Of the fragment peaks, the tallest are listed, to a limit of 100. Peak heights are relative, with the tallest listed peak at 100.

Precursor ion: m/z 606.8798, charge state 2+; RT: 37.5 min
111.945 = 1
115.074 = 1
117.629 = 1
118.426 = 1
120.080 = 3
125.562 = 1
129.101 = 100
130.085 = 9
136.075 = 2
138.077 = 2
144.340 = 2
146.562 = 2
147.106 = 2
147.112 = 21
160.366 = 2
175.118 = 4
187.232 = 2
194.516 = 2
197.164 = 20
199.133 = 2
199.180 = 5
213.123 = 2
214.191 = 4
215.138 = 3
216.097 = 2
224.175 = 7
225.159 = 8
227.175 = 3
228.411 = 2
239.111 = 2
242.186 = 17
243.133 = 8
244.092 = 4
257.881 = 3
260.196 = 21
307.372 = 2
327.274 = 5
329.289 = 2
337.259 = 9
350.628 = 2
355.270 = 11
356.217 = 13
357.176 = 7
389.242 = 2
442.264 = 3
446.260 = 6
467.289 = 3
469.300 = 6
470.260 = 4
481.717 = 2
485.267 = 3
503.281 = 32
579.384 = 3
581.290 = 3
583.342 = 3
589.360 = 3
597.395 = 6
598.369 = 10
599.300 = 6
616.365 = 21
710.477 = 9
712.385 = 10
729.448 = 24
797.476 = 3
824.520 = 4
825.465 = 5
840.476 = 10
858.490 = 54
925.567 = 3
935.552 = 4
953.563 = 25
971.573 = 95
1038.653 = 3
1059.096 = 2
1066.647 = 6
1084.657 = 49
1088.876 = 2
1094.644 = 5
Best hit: KLIELLGGEIK (prob. 99%)
Calculated monoisotopic mass: 1211.7489 Da; Error: -3.2 ppm; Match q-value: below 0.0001; Protein match: histidine kinase (Fjoh_0229, A5FNE5); Residues: 557-567; Protein's organism: Flavobacterium johnsoniae; Order taken from the database: none
Annotation:
129.101: y1-H2O
971.573: y9
858.490: y8
1084.657: y10
503.281: y5
953.563: b9
729.448: y7
147.112: y1
260.196: y2
616.365: y6
242.186: b2
356.217: internal LIE
355.270: b3
840.476: y8-H2O
598.369: p-NH3^2
337.259: b3-H2O
710.477: b6
130.085: y1-NH3
225.159: b2-NH3
243.133: internal IE
224.175: b2-H2O
357.176: internal LGGE
1066.647: b10
446.260: y4
597.395: b5
469.300: internal LIEL
327.274: a3
199.180: internal LI-CO
244.092: internal GGE
214.191: a2
824.520: b8
935.552: b9-H2O
227.175: internal LI
925.567: a9
485.267: y5-H2O
215.138: internal IE-CO
467.289: b4-NH3
1038.653: a10
579.384: b5-H2O
389.242: y3

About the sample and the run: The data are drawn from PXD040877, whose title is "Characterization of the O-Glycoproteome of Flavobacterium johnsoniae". Organism: Flavobacterium johnsoniae UW101. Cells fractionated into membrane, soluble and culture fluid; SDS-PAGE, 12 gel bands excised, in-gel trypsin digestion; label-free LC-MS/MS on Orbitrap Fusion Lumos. Conditions of this sample: strain: UW101; extract: SDS-PAGE gel bands, trypsin digest. Protein digestion was performed with trypsin. Mass spectrometer: Orbitrap Fusion Lumos.